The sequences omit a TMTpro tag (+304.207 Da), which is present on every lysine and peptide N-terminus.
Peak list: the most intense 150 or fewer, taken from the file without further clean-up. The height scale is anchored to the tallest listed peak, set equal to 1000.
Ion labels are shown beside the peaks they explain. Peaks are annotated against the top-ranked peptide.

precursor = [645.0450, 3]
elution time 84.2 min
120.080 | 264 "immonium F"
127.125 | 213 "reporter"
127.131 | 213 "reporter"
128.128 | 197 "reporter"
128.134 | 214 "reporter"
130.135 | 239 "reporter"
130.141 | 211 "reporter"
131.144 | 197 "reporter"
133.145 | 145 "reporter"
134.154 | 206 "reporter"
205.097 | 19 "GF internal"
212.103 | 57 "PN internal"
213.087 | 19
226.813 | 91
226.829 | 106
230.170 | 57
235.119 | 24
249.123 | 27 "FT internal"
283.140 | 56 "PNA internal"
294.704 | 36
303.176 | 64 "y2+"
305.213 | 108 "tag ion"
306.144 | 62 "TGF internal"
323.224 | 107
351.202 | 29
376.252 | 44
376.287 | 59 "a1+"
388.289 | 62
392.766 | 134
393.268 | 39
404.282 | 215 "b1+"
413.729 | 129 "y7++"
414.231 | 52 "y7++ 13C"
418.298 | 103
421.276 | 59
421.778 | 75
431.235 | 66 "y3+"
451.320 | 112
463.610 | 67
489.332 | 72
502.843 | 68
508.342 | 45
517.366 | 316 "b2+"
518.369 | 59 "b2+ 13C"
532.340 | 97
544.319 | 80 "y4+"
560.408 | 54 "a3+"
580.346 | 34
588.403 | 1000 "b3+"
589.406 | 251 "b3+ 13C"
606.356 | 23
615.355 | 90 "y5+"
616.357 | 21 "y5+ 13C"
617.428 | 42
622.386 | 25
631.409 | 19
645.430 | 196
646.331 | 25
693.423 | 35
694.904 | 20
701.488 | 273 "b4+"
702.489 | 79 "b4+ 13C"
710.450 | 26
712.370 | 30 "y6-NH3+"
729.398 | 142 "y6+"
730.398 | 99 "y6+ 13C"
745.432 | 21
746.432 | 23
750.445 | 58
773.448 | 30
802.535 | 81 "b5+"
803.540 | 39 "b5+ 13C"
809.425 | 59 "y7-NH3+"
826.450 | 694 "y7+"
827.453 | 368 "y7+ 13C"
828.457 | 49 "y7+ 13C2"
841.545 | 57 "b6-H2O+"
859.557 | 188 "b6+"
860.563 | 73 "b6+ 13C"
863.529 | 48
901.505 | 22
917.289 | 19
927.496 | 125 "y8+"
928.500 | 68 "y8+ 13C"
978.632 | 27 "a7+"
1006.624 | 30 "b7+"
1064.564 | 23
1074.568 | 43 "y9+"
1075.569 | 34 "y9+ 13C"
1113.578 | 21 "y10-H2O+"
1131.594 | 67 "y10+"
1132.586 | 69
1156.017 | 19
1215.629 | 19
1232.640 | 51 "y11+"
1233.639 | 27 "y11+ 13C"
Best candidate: VLAITGFTPNALQQR 99%
Modifications: only the fixed ones | Order not shown by the fragments: Q14-R15

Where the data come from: Proteins were digested with trypsin. MS instrument: Orbitrap Fusion Lumos.